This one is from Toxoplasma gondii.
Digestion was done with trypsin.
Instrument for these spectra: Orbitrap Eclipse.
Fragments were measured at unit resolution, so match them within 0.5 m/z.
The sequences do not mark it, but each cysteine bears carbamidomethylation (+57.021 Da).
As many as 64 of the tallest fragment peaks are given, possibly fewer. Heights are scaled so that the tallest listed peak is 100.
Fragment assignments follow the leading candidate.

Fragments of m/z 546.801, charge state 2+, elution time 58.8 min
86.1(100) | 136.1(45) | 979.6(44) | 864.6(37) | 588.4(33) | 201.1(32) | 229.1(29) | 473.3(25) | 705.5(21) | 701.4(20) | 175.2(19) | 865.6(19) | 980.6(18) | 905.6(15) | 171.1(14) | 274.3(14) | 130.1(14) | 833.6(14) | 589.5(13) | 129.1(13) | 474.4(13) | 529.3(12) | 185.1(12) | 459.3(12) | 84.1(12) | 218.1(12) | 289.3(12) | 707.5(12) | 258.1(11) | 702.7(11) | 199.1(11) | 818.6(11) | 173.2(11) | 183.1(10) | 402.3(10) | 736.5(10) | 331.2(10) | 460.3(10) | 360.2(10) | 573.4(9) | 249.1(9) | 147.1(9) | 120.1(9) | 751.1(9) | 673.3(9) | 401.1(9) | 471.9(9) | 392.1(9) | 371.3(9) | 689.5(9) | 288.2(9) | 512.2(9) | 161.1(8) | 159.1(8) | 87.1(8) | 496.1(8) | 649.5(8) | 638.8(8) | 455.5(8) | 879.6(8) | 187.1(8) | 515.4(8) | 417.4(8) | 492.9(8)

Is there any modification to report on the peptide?
No.

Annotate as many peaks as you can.
y1 +K 147.1, y2 +A 218.1, y3 +I 331.2, y4 +Q 459.3, y5 +E 588.4, y6 +L 701.4, y7 +Y 864.6, y8 +D 979.6, b2 +ID 229.1, b3 +Y 392.1, y1-H2O 129.1, y1-NH3 130.1, a2 201.1, Y immonium 136.1, y5 13C 589.5, y7 13C 865.6, y8 13C 980.6

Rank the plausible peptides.
IDYLEQIAK
Assignment confidence: firm